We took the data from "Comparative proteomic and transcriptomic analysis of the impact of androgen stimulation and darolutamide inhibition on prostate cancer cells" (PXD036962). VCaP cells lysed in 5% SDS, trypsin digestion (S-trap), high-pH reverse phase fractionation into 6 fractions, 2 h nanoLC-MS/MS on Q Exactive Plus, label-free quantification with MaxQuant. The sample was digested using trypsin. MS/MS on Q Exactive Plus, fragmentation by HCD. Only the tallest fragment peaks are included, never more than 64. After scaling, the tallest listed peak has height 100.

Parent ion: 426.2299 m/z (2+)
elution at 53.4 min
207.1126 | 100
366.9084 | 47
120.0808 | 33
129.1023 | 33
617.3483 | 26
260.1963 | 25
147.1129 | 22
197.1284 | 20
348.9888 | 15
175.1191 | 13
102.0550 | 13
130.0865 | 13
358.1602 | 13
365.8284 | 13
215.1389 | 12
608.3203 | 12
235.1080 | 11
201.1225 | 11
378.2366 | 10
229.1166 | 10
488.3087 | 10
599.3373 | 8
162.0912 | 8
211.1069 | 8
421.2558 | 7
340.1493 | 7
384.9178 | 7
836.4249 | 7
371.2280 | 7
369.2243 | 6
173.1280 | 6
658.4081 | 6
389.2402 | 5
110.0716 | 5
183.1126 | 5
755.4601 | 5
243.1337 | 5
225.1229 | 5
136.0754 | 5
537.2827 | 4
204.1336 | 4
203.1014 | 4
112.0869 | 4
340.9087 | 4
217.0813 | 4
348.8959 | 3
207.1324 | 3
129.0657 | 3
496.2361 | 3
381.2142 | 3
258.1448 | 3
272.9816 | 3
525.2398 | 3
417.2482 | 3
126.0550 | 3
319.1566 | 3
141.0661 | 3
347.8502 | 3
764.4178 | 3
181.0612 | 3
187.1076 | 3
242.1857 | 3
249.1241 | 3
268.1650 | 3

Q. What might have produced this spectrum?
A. SFEVELK - 98%

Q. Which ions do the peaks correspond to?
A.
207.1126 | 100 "a2"
366.9084 | 47 "unassigned"
120.0808 | 33 "imm F"
129.1023 | 33 "y1-H2O"
617.3483 | 26 "y5"
260.1963 | 25 "y2"
147.1129 | 22 "y1"
197.1284 | 20 "unassigned"
348.9888 | 15 "unassigned"
175.1191 | 13 "unassigned"
102.0550 | 13 "imm E"
130.0865 | 13 "y1-NH3"
358.1602 | 13 "internal-EVE"
365.8284 | 13 "unassigned"
215.1389 | 12 "internal-EL-CO"
608.3203 | 12 "unassigned"
235.1080 | 11 "b2"
201.1225 | 11 "internal-EV-CO"
378.2366 | 10 "unassigned"
229.1166 | 10 "internal-EV"
488.3087 | 10 "y4"
599.3373 | 8 "y5-H2O"
162.0912 | 8 "unassigned"
211.1069 | 8 "internal-EV-H2O"
421.2558 | 7 "unassigned"
340.1493 | 7 "internal-EVE-H2O"
384.9178 | 7 "unassigned"
836.4249 | 7 "unassigned"
371.2280 | 7 "y3-H2O"
369.2243 | 6 "unassigned"
173.1280 | 6 "unassigned"
658.4081 | 6 "unassigned"
389.2402 | 5 "y3"
110.0716 | 5 "unassigned"
183.1126 | 5 "unassigned"
755.4601 | 5 "unassigned"
243.1337 | 5 "internal-EL"
225.1229 | 5 "internal-EL-H2O"
136.0754 | 5 "unassigned"
537.2827 | 4 "unassigned"
204.1336 | 4 "unassigned"
203.1014 | 4 "unassigned"
112.0869 | 4 "unassigned"
340.9087 | 4 "unassigned"
217.0813 | 4 "unassigned"
348.8959 | 3 "unassigned"
207.1324 | 3 "unassigned"
129.0657 | 3 "unassigned"
496.2361 | 3 "unassigned"
381.2142 | 3 "unassigned"
258.1448 | 3 "unassigned"
272.9816 | 3 "unassigned"
525.2398 | 3 "unassigned"
417.2482 | 3 "unassigned"
126.0550 | 3 "unassigned"
319.1566 | 3 "unassigned"
141.0661 | 3 "unassigned"
347.8502 | 3 "unassigned"
764.4178 | 3 "y6"
181.0612 | 3 "unassigned"
187.1076 | 3 "unassigned"
242.1857 | 3 "y2-H2O"
249.1241 | 3 "unassigned"
268.1650 | 3 "unassigned"